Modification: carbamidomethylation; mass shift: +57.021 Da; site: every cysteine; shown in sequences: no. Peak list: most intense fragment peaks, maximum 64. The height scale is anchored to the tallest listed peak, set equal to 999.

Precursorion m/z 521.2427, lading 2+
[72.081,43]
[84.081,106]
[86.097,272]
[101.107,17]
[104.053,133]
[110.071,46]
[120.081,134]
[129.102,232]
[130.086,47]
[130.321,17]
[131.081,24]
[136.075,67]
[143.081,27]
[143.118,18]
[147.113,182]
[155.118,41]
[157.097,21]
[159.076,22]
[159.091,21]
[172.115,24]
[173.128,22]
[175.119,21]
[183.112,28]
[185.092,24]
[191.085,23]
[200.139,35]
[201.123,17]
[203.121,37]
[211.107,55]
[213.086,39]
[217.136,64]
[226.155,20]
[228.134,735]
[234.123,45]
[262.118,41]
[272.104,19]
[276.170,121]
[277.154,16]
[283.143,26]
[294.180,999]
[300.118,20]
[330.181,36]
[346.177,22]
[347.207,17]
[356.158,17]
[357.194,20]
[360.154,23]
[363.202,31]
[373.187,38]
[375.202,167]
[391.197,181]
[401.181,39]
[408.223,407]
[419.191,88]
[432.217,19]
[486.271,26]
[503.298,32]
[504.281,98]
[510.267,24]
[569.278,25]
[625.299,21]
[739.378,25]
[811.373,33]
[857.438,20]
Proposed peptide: VMWDAYTR (90%)
Modifications: none
Elemental formula: C47H68N12O13S
Monoisotopic mass: 1040.4750 Da
Precursor mass error: -3.9 ppm
Share of listed intensity explained: 10%
Bond coverage: 5 of 7
Protein match: Uncharacterized protein (PBR_0480, D8DZY3)
Taxon: Segatella baroniae
Observed mass: 1040.471 Da
Stretches of unproven order: V1-M2, A5-Y6
Labelled peaks: 104.053 imm. M, 276.170 y2, 136.075 imm. Y, 72.081 imm. V, 203.121 a2, 811.373 y6, 510.267 y4, 159.091 imm. W, 175.119 y1, 625.299 y5

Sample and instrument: Sampled organism(s): Segatella baroniae B14. Recorded for this sample: strain: B14; material: cells; medium: M2-B. Protease for the digest: trypsin. Measured on Q Exactive HF (HCD).